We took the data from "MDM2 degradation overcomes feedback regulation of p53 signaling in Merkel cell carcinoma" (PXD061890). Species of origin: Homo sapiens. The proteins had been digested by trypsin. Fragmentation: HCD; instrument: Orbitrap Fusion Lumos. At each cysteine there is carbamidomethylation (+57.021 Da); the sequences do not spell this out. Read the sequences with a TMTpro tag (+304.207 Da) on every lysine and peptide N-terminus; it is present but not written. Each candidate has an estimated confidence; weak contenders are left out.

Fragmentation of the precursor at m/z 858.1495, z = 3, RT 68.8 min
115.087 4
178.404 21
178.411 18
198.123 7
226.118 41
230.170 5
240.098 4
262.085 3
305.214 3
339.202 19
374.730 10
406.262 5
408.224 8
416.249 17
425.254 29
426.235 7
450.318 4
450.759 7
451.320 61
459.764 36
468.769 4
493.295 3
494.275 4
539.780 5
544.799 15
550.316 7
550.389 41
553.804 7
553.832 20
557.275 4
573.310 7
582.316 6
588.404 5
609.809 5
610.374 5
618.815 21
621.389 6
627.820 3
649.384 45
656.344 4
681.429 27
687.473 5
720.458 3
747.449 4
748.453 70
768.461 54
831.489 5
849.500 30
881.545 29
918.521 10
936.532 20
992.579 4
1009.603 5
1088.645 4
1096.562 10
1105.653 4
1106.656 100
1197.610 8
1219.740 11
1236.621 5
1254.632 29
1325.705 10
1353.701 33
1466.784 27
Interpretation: TSGVVTSCTGVLPQLSMVK
How sure: very high, 99%
Modified residues: only the fixed ones
Chemical formula: C99[13C]14H196N24[15N]4O34S2
Monoisotopic mass: 2571.4261 Da
Backbone bonds with an ion: 18 of 18
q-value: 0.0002
Protein: DNA replication licensing factor MCM2 (MCM2, P49736)
Location: 308-326
Species: Homo sapiens
Precursor neutral mass: 2571.427 Da
Fragment matches:
  198.123 PQ-CO internal
  226.118 PQ internal
  262.085 CT internal
  305.214 cleaved tag
  339.202 LPQ internal
  406.262 b1
  426.235 PQLS internal
  451.320 y1
  493.295 b2
  550.316 b3
  550.389 y2
  553.832 y7^2
  557.275 PQLSM internal
  610.374 y8^2
  621.389 a4
  649.384 b4
  656.344 PQLSMV internal
  681.429 y3
  720.458 a5
  748.453 b5
  768.461 y4
  831.489 b6-H2O
  849.500 b6
  881.545 y5
  918.521 b7-H2O
  936.532 b7
  992.579 y6-NH3
  1009.603 y6
  1088.645 y7-H2O
  1096.562 b8
  1106.656 y7
  1197.610 b9
  1219.740 y8
  1236.621 b10-H2O
  1254.632 b10
  1325.705 a11
  1353.701 b11
  1466.784 b12